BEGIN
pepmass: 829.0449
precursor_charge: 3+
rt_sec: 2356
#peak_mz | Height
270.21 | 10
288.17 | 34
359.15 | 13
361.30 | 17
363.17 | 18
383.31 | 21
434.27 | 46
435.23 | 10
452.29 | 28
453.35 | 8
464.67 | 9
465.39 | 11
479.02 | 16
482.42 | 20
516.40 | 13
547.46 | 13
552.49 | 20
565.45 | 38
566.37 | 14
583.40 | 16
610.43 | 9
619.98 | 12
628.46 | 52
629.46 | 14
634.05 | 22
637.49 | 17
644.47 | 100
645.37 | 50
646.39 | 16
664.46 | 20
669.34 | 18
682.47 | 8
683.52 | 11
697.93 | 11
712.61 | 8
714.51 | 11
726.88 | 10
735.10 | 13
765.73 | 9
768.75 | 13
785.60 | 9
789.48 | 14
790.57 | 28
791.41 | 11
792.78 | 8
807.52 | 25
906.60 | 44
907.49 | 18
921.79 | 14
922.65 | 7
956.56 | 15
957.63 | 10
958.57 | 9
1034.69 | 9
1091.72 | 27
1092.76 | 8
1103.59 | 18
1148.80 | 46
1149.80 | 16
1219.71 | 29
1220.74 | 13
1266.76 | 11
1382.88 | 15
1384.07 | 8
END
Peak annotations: 361.30: y3; 547.46: y5; 644.47: y6; 807.52: y7; 906.60: y8; 1034.69: y9; 1091.72: y10; 1148.80: y11; 1219.71: y12; 610.43: y12^2; 1382.88: y13; 765.73: y14^2; 516.40: b4; 956.56: b7; 1103.59: b8; 552.49: b8^2; 1266.76: b9; 634.05: b9^2; 669.34: b10^2; 697.93: b11^2; 790.57: b13^2; 921.79: b15^2; 789.48: y7-H2O; 628.46: b5-NH3; 629.46: b5-NH3+i; 907.49: y8+i; 957.63: b7+i; 1092.76: y10+i; 1149.80: y11+i; 1220.74: y12+i; 1384.07: y13+i
Rank 1: TREEEC(+71.04)HFYAGGQVYPGEVSR 0.70

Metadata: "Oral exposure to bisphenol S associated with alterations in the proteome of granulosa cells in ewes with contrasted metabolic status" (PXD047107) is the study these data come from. Sample origin: Ovis aries. Sample conditions: strain: Ile-de-France; material: granulosa cells from preovulatory follicles; fraction: gel band 3. Digestion protease: trypsin. The instrument used was LTQ Orbitrap Velos. Low-resolution MS/MS; allow 0.5 m/z on fragment masses.